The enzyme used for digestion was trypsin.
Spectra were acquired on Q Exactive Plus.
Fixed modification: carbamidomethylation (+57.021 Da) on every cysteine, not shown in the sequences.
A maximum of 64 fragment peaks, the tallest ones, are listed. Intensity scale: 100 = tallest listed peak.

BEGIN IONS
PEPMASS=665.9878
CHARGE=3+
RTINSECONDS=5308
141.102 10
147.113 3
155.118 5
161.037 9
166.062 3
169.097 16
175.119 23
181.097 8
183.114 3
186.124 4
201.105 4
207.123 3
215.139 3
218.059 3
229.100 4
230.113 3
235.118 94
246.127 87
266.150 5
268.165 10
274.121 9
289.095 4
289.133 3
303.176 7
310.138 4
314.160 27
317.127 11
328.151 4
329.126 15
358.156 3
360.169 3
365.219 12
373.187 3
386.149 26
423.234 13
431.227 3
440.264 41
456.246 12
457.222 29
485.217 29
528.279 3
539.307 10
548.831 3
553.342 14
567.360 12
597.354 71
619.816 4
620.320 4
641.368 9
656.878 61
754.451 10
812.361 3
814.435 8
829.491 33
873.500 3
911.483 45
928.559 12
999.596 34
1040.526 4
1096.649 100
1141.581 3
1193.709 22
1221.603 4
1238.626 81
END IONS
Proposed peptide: CIPACGVPTEPFQVHQR (very strong, 99%)
Theoretical neutral mass: 1994.9455 Da | Precursor mass error: -2.0 ppm | Observed mass: 1994.942 Da | Order not fixed by the main ion series: C1-I2, P3-V7, F12-Q13, V14-H15
Peak assignments:
- y1, 175.119
- a2, 246.127
- b2, 274.121
- internal ACG, 289.095
- y2, 303.176
- internal PTE-H2O, 310.138
- internal CGV, 317.127
- internal PTE, 328.151
- internal PAC, 329.126
- internal PFQ, 373.187
- internal PACG, 386.149
- y7^2, 456.246
- internal PACGV, 485.217
- y4, 539.307
- y10^2, 619.816
- y10^2 M+1, 620.320
- y6, 814.435
- y7, 911.483
- y8, 1040.526
- y9, 1141.581
- y10-NH3, 1221.603
- y10, 1238.626
Likely also present: HPPAVYLLPPAR/2 at m/z 665.88, with b2 235.118, y4 440.264, y5 553.342, y7 829.491, y8 928.559, y9 999.596, y10 1096.649, y11 1193.709